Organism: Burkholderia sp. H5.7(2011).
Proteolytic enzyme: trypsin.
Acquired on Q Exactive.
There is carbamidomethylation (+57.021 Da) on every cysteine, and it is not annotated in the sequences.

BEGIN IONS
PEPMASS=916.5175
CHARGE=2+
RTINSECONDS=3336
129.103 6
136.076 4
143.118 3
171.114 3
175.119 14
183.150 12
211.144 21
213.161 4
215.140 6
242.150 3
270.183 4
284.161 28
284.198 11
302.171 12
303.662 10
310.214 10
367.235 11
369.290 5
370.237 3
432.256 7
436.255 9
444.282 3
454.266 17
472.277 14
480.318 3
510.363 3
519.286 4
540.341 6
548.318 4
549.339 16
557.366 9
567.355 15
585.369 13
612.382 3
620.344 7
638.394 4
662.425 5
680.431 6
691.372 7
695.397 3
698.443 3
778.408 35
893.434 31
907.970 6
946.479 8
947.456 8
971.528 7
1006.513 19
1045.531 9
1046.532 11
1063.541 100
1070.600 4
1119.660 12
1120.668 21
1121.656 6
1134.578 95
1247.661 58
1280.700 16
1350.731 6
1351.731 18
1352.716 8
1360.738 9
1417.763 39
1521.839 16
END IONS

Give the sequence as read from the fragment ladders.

Precursor neutral mass is 1831.020 Da (m/z 916.5175, charge state 2+).

The y ladder begins at 19.018 (water plus a proton) and is read from the C-terminus:
y1 175.119: +156.101 = R
y(n) 432.256: +257.137 = a mass that would fit E + K, or R + T
y(n) 519.286: +87.030 = S
y(n) 620.344: +101.058 = T
y(n) 691.372: +71.028 = A
y(n) 778.408: +87.036 = S
y(n) 893.434: +115.026 = D
y(n) 1006.513: +113.079 = L/I
y(n) 1063.541: +57.028 = G
y(n) 1134.578: +71.037 = A
y(n) 1247.661: +113.083 = L/I
y(n) 1360.738: +113.077 = L/I
y(n) 1417.763: +57.025 = G
The last y ion falls 414.26 short of MH+, which corresponds to an unassigned stretch

b series (read from the N-terminus; start 1.007, a proton):
b(n) 302.171: +301.164 = an unassigned stretch
b(n) 472.277: +170.106 = a mass that would fit A + V, or G + L/I
b(n) 585.369: +113.092 = L/I
b(n) 698.443: +113.074 = L/I

b 302.171 plus y 1417.763 differs from the neutral mass plus two protons by 113.10 = L/I

These singly charged ions give only part of the sequence: <gap 301.164>LGLLAGLDSATS<gap 257.137>R. Any L could be I.

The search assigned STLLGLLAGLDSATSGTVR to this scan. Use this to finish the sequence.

301.164 Da is STL, whose residues add up to 301.164.
257.137 Da is GTV, whose residues add up to 257.138.
The whole peptide comes to 1831.005 Da, against 1831.020 measured.

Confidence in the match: 99%
Peak annotations: int LG-CO (143.118) | int LG (171.114) | y1 (175.119) | int TL (215.140) | int LAG (242.150) | b3-H2O (284.161) | int LLG (284.198) | b3 (302.171) | y4 (432.256) | a5 (444.282) | b5-H2O (454.266) | b5 (472.277) | y5 (519.286) | a6 (557.366) | b6-H2O (567.355) | b6 (585.369) | y6 (620.344) | b7-H2O (680.431) | y7 (691.372) | b7 (698.443) | y8 (778.408) | y9 (893.434) | y10 (1006.513) | y11-H2O (1045.531) | y11-H2O 13C (1046.532) | y11 (1063.541) | y12 (1134.578) | y13 (1247.661) | y14 (1360.738) | y15 (1417.763)